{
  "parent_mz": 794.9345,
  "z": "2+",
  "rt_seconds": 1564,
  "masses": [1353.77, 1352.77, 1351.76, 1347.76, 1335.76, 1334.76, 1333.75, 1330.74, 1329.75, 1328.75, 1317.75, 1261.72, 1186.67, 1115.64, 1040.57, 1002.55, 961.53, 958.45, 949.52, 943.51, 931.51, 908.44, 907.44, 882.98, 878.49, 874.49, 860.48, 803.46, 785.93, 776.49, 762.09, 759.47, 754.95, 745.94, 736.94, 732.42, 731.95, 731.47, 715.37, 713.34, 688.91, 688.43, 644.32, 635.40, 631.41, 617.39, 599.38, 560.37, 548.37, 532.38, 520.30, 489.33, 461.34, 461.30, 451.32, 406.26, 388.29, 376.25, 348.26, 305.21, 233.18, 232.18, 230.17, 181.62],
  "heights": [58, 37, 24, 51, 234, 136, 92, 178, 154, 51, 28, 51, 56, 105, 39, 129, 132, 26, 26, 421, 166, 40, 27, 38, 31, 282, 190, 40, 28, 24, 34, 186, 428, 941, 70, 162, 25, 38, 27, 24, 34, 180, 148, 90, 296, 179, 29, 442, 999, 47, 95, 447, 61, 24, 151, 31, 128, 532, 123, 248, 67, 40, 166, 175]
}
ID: [TMTpro]-ALAAGADS[Phospho]PK[TMTpro]
Estimated confidence: 99%
PTMs: a TMTpro tag on the N-terminus, phosphorylation on S8 and a TMTpro tag on K10; Chemical formula: C54[13C]14H116N13[15N]4O23P; Matched intensity: 68%; Backbone bonds with an ion: 9 of 9; Observed mass: 1587.854 Da; Order not fixed by the main ion series: none
Fragment annotation:
ion	m/z
intact tag	305.21
a1+	348.26
b1+	376.25
y1+	451.32
a2+	461.34
b2+	489.33
a3+	532.38
y2+	548.37
b3+	560.37
y3-H3PO4+	617.39
b4+	631.41
b5+	688.43
y3+	715.37
a6+	731.47
y4-H3PO4+	732.42
precursor-H3PO4++	745.94
b6+	759.47
precursor-H2O++	785.93
y5-H3PO4+	803.46
y6-H3PO4+	860.48
b7+	874.49
y7-H3PO4+	931.51
b8-H3PO4+	943.51
y6+	958.45
y8-H3PO4+	1002.55
b9-H3PO4+	1040.57
y9-H3PO4+	1115.64

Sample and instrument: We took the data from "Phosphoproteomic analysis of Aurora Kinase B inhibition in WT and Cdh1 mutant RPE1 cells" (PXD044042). The material is from Homo sapiens. Conditions of this sample: strain: RPE1; material: cells; tmt mix: wild type and Cdh1 mutant, barasertib and untreated. Digestion: trypsin. The spectra come from Orbitrap Eclipse, and fragmentation was by HCD.